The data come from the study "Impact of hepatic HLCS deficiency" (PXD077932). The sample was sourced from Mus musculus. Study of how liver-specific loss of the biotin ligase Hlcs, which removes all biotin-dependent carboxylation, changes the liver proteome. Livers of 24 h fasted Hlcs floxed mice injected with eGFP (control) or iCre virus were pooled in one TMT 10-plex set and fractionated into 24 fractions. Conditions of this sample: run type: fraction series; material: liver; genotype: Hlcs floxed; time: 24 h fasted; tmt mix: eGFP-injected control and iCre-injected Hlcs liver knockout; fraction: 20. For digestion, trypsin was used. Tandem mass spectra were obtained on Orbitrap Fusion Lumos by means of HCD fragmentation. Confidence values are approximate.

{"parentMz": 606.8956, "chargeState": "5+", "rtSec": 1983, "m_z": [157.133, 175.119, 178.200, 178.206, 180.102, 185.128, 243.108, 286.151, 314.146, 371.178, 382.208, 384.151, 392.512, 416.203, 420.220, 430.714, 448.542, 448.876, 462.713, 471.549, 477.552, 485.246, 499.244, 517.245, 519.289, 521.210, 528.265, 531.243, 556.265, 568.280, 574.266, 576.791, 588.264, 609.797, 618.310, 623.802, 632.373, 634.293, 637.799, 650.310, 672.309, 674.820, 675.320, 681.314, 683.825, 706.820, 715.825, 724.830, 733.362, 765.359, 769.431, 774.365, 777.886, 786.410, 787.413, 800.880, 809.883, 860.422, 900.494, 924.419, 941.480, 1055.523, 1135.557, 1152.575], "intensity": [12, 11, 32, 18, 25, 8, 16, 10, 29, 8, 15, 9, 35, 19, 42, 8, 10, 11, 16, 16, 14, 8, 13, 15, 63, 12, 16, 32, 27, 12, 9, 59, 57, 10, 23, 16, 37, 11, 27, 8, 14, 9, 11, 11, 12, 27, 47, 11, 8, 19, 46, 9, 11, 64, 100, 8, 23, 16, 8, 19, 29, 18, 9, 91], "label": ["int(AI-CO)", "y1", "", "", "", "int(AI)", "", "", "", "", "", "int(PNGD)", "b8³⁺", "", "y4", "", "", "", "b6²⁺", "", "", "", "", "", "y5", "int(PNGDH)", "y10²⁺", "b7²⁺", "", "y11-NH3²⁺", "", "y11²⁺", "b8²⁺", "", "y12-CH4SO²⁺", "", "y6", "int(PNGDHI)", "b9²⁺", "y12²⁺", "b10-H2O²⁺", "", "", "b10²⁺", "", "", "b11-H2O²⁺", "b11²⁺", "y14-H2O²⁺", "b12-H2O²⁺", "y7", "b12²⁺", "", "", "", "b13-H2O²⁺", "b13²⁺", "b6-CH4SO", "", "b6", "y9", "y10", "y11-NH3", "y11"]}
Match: [TMT6plex]-TM[Oxidation]HGHDHNVSSVAIM[Oxidation]PNGDHIVSASR
Certainty: 99%
Chemical formula: C122[13C]4H201N40[15N]O42S2; Calculated mass: 3029.4399 Da; Matched intensity: 60%; Backbone bonds with an ion: 17 of 25; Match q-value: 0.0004; Source protein: Platelet-activating factor acetylhydrolase IB subunit beta (Pafah1b1, P63005); Observed mass: 3029.442 Da; Order not shown by the fragments: T1-D6, G18-D19, S23-S25